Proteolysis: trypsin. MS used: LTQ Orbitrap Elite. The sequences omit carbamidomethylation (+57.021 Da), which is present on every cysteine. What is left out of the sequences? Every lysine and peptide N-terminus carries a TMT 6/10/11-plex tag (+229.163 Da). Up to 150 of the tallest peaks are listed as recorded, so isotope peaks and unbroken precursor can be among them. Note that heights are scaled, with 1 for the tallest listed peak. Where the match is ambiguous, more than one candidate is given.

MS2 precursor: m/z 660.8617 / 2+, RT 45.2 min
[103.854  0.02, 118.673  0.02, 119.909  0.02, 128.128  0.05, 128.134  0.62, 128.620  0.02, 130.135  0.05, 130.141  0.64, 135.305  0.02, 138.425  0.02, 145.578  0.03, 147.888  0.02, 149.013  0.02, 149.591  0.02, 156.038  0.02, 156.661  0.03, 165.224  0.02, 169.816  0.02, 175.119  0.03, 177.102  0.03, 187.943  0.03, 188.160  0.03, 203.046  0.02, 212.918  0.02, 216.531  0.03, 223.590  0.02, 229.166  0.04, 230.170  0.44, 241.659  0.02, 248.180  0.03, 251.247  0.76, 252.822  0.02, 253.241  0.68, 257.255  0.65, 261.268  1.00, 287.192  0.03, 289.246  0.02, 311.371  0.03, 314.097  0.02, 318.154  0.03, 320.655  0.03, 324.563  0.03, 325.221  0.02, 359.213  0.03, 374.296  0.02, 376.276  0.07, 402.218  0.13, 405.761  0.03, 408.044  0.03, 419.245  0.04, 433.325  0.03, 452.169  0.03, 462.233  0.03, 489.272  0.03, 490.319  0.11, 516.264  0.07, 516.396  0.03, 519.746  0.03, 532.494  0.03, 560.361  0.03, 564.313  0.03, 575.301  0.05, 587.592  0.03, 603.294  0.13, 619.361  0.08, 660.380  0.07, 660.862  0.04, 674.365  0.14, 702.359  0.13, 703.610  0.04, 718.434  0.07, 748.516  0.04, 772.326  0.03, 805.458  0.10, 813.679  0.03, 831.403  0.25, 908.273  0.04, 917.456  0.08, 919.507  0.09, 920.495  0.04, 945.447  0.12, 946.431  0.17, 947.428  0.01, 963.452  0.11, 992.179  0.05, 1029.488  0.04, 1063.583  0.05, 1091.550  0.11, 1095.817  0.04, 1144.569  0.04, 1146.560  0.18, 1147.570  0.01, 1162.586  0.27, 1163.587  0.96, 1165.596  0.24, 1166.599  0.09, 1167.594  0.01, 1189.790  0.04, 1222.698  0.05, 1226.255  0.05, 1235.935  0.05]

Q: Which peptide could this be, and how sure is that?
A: GDNSVENK [confident, 99%]

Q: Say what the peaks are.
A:
376.276: y1 +K
490.319: y2 +N
619.361: y3 +E
718.434: y4 +V
805.458: y5 +S
919.507: y6 +N
287.192: b1 +G
402.218: b2 +D
516.264: b3 +N
603.294: b4 +S
702.359: b5 +V
831.403: b6 +E
945.447: b7 +N
575.301: a4
674.365: a5
917.456: a7
660.862: precursor++
230.170: cleaved tag
128.128: reporter
128.134: reporter
130.135: reporter
130.141: reporter